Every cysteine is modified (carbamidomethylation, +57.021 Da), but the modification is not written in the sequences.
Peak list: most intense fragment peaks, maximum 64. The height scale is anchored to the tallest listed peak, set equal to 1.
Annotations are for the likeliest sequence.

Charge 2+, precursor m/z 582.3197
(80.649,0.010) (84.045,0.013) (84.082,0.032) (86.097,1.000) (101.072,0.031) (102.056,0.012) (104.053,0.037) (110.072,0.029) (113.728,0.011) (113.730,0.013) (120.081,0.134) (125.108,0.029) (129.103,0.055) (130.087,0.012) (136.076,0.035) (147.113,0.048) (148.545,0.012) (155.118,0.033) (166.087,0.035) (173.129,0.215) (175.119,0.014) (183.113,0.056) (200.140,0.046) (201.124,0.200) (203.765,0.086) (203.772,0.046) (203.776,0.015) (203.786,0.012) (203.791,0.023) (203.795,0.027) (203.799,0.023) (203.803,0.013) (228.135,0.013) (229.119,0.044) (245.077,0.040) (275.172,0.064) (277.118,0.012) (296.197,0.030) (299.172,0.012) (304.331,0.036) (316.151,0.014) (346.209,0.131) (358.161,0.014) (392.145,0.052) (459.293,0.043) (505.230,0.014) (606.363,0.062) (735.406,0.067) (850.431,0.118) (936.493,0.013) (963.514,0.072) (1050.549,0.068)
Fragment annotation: y1+ +K (147.113) | y3+ +GA (275.172) | y4+ +A (346.209) | y5+ +I (459.293) | y6+ +F (606.363) | y7+ +E (735.406) | y8+ +D (850.431) | y9+ +L (963.514) | y10+ +S (1050.549) | b2+ +LS (201.124) | y1-H2O+ (129.103) | y1-NH3+ (130.087) | y2-H2O+ (200.140) | b2-H2O+ (183.113) | b3-H2O+ (296.197) | a2+ (173.129) | internal-LD (229.119) | internal-DE (245.077) | internal-EF (277.118) | internal-SLD (316.151) | internal-LDE (358.161) | internal-DEF (392.145) | internal-LDEF (505.230) | E-H2O immonium (84.045) | K-NH3 immonium (84.082) | L/I immonium (86.097) | E immonium (102.056) | F immonium (120.081)
Proposed peptide: LSLDEFIAGAK
Match confidence: 0.99
Mods: none
Molecular formula: C53H86N12O17
Calculated mass: 1162.6234 Da
Explained intensity: 81%
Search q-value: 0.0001
Stretches of unproven order: G9-A10

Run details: Protease used: trypsin. Data acquired on Q Exactive.